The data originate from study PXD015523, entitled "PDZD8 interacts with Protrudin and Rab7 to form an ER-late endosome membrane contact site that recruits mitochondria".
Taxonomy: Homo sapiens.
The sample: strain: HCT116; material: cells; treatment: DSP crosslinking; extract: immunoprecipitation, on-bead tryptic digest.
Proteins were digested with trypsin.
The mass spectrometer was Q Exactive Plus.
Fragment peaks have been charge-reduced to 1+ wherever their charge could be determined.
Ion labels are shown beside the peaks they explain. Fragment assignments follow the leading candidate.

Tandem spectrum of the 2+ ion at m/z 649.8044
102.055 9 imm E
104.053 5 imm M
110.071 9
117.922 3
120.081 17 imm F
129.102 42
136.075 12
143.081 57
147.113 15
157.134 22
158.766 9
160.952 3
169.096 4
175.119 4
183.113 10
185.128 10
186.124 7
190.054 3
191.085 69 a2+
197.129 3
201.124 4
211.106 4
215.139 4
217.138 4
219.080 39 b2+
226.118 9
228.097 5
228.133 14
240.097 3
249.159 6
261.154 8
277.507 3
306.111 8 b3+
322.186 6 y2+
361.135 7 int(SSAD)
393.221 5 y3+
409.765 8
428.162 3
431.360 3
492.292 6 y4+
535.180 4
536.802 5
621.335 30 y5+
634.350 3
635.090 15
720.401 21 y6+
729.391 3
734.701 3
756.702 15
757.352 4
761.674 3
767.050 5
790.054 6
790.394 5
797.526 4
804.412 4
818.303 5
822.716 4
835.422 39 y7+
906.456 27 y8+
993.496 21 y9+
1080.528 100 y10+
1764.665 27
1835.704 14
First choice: SMSSADVEVARF - confident, 99%
PTMs: none
Elemental formula: C54H87N15O20S
Matched intensity: 49%
Bonds covered: 9 of 11
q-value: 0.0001
Organism: Homo sapiens
Measured neutral mass: 1297.594 Da
Stretches of unproven order: S1-M2, R11-F12